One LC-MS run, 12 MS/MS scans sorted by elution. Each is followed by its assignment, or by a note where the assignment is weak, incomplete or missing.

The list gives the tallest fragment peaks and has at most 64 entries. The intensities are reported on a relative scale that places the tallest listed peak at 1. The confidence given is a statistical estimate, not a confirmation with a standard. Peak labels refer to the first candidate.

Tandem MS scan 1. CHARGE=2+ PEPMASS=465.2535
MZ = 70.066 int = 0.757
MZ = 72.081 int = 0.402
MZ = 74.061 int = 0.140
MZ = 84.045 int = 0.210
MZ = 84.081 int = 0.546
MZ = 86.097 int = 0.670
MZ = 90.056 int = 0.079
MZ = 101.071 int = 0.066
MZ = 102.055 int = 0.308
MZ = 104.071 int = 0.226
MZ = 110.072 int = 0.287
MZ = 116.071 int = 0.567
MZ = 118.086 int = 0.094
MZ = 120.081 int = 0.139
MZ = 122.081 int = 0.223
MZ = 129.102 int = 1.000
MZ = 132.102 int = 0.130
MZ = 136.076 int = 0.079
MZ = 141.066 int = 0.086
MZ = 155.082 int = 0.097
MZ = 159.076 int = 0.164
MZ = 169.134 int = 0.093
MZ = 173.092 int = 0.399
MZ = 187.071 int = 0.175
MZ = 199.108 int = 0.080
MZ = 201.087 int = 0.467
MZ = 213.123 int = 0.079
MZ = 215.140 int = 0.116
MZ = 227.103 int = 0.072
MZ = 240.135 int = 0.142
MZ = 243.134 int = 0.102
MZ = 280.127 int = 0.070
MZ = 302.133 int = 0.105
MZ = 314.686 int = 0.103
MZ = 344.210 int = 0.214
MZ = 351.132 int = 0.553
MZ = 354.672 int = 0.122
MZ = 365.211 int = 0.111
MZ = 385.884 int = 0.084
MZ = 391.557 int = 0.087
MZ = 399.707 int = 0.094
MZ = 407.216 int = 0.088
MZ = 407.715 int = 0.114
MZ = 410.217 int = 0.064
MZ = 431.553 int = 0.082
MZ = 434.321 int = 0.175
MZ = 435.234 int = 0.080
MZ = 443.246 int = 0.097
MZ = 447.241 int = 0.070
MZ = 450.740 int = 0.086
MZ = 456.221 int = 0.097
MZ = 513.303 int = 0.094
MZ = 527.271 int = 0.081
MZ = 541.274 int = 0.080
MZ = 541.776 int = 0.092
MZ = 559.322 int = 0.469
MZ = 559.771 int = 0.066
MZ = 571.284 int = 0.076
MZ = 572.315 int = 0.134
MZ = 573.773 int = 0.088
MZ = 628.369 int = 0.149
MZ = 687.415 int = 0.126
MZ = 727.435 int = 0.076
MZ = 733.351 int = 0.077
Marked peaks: -
Proposed peptides: no reliable match

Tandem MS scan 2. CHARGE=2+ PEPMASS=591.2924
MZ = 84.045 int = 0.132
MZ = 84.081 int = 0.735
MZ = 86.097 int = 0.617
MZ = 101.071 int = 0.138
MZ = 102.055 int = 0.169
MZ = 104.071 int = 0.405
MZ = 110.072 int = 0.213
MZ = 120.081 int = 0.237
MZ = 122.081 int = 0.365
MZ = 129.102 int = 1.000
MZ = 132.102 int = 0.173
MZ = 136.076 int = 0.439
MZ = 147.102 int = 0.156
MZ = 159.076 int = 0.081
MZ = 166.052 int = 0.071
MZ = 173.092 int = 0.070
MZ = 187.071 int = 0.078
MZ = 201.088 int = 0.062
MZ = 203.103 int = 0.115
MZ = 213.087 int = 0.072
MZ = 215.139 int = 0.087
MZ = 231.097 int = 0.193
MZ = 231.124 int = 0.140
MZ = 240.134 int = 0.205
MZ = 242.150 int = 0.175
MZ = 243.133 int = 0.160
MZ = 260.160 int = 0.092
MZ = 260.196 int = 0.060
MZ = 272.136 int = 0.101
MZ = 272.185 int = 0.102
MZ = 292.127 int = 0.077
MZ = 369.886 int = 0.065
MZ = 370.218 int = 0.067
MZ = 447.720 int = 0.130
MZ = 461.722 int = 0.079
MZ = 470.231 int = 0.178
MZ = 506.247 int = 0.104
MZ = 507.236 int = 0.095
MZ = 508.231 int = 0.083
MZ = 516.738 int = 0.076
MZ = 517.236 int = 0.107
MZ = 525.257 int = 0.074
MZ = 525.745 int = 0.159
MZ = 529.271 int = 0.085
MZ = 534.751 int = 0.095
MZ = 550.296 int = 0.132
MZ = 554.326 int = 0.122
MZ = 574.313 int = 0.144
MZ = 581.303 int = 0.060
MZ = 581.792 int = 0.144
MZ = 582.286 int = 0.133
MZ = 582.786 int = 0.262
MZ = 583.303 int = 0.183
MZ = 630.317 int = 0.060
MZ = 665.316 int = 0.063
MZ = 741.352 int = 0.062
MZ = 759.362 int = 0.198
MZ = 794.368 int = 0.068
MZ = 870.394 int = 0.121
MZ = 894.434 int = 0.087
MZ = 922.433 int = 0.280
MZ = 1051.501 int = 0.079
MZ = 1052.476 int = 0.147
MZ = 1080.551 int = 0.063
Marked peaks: -
Proposed peptides: unassigned

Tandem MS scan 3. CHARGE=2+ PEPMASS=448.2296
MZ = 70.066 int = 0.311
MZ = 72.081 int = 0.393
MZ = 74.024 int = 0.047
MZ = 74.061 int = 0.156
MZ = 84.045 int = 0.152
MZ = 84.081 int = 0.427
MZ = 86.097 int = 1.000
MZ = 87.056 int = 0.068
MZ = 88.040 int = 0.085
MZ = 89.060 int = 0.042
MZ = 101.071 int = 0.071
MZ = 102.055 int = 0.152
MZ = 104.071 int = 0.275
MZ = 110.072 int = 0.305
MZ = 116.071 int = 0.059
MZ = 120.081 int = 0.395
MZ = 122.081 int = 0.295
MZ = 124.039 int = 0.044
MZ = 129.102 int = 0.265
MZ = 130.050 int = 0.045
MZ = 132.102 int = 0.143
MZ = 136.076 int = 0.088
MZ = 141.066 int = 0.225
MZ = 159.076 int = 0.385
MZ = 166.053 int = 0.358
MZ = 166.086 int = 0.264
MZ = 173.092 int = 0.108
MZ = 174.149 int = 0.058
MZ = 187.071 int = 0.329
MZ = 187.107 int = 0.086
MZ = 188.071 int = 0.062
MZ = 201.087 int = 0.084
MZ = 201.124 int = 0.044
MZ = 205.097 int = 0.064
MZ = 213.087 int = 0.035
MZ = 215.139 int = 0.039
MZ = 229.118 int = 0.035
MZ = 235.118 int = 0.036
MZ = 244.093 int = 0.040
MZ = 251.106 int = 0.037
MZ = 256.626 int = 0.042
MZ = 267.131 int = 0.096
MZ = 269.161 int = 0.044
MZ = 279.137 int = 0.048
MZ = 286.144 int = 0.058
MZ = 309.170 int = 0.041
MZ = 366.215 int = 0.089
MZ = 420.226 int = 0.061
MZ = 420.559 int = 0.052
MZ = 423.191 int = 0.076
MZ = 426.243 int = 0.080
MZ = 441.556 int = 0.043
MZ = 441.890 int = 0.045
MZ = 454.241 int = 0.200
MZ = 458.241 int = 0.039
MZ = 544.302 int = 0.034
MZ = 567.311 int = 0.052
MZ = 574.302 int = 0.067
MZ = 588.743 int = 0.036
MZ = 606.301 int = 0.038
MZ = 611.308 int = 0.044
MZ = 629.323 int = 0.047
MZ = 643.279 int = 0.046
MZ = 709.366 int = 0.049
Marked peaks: -
Proposed peptides: no reliable match

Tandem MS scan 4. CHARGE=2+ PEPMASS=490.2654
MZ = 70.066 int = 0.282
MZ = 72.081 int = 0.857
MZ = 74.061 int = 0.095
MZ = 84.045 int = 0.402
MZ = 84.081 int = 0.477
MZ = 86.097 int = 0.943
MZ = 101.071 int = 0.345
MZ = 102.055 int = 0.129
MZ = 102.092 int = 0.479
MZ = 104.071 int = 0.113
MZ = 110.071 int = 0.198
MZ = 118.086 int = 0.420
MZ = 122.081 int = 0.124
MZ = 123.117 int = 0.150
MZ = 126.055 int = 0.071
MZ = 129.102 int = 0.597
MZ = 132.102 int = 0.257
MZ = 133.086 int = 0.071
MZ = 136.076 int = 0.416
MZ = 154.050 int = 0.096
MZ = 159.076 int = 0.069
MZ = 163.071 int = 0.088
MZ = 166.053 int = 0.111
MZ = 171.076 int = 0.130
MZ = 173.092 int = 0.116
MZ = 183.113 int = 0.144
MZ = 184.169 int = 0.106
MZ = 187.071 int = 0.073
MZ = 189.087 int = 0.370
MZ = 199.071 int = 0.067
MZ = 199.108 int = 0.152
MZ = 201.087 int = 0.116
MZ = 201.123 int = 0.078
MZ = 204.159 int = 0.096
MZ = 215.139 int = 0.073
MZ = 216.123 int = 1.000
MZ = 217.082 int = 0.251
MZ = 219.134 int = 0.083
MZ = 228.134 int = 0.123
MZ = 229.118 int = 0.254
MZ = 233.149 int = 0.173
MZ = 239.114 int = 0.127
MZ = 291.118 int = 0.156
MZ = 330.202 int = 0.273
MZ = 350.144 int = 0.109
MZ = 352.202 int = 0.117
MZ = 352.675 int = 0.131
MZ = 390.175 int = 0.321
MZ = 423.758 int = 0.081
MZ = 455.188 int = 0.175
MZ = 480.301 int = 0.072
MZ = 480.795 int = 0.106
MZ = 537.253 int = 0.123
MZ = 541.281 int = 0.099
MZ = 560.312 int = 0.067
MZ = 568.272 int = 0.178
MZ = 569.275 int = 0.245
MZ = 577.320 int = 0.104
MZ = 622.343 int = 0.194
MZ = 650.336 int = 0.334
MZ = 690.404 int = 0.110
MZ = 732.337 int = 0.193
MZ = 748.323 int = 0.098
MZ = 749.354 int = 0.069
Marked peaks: -
Proposed peptides: no confident match

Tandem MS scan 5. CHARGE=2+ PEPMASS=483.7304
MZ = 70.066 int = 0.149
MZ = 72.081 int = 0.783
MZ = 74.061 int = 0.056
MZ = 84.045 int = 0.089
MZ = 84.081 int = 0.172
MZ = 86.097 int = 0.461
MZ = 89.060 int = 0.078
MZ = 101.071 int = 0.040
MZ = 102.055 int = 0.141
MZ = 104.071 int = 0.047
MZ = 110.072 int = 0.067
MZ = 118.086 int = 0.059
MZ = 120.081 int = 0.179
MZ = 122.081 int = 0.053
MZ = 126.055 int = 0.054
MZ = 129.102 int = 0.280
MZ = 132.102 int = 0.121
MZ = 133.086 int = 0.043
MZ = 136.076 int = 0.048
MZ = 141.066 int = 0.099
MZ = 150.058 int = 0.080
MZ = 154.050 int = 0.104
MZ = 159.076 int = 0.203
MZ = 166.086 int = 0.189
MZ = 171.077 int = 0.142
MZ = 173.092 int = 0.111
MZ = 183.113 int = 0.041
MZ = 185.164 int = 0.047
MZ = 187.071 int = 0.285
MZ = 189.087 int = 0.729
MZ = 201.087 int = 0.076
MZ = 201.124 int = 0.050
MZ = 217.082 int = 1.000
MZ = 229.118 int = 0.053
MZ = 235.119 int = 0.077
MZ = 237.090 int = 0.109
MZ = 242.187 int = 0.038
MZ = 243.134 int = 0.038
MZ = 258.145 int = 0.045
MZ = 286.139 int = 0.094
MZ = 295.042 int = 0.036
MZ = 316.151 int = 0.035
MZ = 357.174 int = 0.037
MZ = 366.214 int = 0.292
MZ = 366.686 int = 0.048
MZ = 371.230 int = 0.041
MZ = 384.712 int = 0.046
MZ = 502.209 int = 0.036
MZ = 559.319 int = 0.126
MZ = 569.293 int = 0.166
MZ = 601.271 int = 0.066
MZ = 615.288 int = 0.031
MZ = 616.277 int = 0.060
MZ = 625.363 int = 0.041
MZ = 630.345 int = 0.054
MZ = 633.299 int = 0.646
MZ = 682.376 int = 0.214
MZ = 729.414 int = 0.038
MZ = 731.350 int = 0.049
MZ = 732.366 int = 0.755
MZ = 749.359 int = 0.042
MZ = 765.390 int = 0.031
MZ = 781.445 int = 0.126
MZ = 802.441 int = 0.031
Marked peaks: -
Proposed peptides: unassigned

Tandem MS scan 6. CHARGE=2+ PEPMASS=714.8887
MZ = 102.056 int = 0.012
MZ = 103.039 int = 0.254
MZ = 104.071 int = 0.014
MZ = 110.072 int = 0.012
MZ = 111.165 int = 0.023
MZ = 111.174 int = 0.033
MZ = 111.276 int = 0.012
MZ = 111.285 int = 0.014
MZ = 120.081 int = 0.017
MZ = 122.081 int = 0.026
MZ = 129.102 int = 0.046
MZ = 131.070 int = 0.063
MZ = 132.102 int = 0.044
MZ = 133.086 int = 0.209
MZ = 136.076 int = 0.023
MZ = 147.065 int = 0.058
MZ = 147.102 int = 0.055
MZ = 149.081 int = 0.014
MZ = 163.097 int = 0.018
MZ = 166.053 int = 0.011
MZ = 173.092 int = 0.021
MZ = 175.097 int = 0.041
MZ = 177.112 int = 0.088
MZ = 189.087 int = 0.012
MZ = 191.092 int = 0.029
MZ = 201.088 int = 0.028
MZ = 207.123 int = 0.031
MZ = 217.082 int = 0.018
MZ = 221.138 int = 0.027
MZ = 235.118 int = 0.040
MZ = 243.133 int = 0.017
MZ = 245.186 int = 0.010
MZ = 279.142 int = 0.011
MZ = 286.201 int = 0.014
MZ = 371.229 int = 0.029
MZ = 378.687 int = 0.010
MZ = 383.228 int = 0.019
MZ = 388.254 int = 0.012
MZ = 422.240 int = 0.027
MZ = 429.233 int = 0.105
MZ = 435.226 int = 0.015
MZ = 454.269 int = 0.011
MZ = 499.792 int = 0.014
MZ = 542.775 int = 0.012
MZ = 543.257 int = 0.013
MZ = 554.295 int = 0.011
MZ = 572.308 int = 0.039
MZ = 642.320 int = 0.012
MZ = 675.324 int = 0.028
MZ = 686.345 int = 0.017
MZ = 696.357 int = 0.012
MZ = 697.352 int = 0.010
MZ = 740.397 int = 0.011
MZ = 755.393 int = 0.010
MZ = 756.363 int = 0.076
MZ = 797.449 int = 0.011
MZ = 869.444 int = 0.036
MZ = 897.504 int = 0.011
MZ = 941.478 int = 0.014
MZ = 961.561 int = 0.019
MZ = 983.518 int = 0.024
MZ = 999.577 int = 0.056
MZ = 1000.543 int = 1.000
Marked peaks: -
Proposed peptides: no reliable match

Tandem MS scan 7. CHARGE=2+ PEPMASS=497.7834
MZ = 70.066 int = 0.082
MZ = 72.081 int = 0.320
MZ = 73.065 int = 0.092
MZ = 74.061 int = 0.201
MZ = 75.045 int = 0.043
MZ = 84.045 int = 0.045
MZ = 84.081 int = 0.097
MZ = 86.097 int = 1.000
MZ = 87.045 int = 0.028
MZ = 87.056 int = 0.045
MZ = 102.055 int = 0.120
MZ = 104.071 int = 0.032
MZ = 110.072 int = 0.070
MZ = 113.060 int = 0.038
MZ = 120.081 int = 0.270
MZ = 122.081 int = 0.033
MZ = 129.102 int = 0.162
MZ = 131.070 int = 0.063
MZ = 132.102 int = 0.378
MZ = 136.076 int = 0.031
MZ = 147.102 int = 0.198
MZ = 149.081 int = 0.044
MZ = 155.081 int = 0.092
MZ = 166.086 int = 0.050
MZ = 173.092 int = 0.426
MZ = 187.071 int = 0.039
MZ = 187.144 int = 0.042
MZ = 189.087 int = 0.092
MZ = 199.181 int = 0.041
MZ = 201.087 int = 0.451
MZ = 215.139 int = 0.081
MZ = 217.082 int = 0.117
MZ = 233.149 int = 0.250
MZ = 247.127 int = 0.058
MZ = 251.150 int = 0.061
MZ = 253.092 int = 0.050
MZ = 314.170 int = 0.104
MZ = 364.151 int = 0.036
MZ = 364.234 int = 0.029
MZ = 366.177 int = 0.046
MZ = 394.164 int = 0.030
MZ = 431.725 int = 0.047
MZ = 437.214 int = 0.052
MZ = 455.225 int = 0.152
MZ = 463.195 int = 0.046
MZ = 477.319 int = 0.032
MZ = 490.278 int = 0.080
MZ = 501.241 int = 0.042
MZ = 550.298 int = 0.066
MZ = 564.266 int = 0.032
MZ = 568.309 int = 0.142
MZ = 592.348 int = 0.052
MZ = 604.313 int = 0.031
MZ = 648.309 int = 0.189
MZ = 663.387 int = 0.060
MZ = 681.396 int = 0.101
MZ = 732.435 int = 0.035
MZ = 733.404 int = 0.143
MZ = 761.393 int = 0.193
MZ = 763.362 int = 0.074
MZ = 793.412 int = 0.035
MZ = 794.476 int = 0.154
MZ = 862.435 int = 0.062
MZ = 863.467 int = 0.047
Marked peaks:
mz,ion
132.102,y1 +L
455.225,y4 +HDA
568.309,y5 +L
681.396,y6 +I
794.476,y7 +L
201.087,b2 +AE
314.170,b3 +L
863.467,b8
437.214,y4-H2O
550.298,y5-H2O
663.387,y6-H2O
173.092,a2
187.071,internal DA
251.150,internal LH
253.092,internal HD
364.234,internal ILH
366.177,internal LHD
477.319,internal LILH
84.045,E-H2O immonium
86.097,L/I immonium
102.055,E immonium
110.072,H immonium
Proposed peptides:
  AELILHDAL | highly likely
Modifications: none | Calculated monoisotopic mass: 993.5495 Da | Cleavages seen: 5 of 8 | Protein: Tetratricopeptide repeat protein 19, mitochondrial (TTC19, Q6DKK2) | Species: Homo sapiens | Stretches of unproven order: A1-E2, H6-A8

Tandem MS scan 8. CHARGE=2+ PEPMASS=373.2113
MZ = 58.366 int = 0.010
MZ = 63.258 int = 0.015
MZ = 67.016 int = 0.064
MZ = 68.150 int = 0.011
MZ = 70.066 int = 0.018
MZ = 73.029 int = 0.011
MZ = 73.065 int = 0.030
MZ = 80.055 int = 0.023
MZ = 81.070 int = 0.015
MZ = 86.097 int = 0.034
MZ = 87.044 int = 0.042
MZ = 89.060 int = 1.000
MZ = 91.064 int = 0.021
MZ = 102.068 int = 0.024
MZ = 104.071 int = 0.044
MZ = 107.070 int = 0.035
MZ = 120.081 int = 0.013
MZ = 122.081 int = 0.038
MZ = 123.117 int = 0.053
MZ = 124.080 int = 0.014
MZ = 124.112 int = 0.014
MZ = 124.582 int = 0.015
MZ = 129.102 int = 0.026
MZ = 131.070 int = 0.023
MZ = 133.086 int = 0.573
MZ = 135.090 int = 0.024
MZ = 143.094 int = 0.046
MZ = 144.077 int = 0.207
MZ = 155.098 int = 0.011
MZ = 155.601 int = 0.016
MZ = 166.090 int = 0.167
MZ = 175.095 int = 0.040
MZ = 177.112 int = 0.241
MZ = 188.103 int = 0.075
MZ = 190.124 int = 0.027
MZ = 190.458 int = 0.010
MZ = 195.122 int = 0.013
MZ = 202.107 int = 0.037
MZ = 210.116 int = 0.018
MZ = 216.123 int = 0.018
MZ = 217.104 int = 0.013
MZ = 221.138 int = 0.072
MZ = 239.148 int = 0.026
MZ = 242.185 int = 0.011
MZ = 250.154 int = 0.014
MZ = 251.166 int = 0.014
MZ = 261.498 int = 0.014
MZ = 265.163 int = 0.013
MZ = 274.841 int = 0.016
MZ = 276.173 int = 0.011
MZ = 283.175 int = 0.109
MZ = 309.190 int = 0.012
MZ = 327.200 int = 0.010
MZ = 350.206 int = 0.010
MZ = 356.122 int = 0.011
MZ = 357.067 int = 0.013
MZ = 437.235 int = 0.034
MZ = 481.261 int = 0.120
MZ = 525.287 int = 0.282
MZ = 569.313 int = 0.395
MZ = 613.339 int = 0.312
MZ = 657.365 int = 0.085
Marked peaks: -
Proposed peptides: not identified

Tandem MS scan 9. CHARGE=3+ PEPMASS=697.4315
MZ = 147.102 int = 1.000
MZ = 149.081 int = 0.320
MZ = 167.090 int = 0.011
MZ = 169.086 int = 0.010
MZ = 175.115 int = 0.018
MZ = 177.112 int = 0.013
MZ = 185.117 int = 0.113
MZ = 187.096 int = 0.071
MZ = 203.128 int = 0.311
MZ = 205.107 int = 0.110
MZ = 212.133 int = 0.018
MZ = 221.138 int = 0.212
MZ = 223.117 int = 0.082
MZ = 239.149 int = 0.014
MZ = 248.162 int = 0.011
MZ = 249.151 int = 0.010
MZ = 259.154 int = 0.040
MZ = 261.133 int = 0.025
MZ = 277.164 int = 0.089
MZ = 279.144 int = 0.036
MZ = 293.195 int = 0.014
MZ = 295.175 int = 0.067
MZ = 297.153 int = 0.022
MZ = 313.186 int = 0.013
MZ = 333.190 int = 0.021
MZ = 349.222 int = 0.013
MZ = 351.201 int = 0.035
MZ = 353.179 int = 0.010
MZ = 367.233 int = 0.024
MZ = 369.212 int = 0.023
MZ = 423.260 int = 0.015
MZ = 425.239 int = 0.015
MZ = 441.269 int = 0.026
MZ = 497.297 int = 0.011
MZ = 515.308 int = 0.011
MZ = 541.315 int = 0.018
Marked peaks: -
Proposed peptides: unknown

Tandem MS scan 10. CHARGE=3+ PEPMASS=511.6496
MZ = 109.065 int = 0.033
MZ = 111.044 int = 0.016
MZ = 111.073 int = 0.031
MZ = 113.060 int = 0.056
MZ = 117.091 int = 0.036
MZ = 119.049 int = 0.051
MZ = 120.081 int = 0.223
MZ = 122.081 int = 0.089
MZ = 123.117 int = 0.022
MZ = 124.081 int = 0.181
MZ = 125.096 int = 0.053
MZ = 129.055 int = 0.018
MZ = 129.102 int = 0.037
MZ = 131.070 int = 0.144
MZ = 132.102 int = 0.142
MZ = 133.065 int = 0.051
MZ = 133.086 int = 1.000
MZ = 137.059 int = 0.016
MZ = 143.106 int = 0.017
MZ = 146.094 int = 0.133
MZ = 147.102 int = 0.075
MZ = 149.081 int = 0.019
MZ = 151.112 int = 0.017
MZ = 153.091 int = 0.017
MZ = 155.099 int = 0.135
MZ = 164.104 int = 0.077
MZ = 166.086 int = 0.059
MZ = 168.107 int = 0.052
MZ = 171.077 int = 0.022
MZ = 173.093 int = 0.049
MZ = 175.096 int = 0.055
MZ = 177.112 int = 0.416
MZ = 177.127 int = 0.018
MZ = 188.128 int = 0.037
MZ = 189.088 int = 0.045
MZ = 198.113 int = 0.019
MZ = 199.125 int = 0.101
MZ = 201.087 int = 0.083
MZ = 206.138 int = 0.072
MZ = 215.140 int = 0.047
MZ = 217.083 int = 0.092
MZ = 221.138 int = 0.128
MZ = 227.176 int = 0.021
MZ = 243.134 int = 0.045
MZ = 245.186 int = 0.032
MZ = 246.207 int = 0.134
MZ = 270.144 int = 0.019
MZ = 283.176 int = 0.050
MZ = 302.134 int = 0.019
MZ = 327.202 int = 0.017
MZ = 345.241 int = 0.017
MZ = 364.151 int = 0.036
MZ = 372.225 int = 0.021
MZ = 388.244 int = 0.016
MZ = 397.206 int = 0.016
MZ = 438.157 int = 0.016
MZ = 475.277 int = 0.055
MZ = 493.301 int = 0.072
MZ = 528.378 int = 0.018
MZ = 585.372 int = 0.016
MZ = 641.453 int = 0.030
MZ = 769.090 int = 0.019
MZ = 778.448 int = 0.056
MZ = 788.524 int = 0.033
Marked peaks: -
Proposed peptides: unidentified

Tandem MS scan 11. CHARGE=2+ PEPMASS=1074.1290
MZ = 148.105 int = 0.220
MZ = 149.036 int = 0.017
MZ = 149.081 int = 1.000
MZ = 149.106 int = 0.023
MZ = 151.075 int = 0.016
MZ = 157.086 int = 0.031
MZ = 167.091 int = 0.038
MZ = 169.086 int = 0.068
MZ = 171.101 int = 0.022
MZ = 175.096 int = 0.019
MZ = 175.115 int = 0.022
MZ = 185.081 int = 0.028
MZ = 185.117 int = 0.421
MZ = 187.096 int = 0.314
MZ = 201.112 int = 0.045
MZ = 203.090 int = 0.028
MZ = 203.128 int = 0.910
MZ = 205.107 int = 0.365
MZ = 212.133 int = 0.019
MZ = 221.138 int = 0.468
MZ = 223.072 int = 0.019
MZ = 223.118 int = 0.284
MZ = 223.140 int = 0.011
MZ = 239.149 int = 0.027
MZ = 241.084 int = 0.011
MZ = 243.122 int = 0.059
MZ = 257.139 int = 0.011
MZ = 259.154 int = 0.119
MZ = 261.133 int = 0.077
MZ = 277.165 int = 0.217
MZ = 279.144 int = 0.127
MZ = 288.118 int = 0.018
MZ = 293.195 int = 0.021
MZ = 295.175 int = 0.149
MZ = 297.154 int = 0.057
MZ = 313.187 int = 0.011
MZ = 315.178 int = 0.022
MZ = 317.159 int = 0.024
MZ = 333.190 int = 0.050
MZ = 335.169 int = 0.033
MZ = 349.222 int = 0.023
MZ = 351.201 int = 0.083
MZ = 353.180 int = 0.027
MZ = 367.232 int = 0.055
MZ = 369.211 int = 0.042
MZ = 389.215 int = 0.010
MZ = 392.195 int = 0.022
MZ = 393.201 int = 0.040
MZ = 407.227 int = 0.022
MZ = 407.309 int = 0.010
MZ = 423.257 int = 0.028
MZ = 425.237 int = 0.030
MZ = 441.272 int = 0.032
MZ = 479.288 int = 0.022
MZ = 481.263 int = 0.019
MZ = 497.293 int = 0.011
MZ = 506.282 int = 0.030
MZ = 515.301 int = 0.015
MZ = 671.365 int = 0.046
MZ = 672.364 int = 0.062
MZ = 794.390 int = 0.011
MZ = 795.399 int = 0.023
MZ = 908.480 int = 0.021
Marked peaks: -
Proposed peptides: no peptide assigned

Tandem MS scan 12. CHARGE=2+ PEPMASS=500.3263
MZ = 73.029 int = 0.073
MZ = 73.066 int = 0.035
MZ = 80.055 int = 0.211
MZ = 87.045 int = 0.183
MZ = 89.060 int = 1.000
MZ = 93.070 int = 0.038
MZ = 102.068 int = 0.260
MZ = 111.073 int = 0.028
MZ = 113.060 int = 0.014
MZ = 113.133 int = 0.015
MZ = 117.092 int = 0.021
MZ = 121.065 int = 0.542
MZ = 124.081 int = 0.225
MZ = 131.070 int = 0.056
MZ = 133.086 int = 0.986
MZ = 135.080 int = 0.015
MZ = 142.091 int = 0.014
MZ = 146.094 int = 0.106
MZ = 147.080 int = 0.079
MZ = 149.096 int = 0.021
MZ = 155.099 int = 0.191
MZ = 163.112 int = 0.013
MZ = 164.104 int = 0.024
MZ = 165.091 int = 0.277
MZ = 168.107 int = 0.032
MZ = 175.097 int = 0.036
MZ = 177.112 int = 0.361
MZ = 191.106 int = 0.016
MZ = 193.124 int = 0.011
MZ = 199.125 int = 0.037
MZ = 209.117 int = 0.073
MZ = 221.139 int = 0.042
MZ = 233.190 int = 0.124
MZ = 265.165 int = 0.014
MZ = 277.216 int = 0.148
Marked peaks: -
Proposed peptides: unassigned

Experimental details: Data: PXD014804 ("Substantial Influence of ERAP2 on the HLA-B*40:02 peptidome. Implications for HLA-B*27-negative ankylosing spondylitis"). The analysed material came from Homo sapiens. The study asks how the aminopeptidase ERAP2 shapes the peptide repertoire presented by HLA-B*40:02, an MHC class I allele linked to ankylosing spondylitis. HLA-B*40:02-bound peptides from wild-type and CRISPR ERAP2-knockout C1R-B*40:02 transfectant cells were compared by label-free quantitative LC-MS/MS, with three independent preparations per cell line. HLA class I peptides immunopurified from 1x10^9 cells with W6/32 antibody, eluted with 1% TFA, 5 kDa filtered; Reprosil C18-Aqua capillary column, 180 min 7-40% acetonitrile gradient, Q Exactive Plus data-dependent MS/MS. The sample: strain: HMy2.C1R transfected with HLA-B*40:02; material: B lymphoblastoid cells; extract: HLA class I-bound peptides (W6/32 immunoaffinity, acid elution). No enzymatic digestion preceded the measurement of these peptides. Fragmentation by HCD.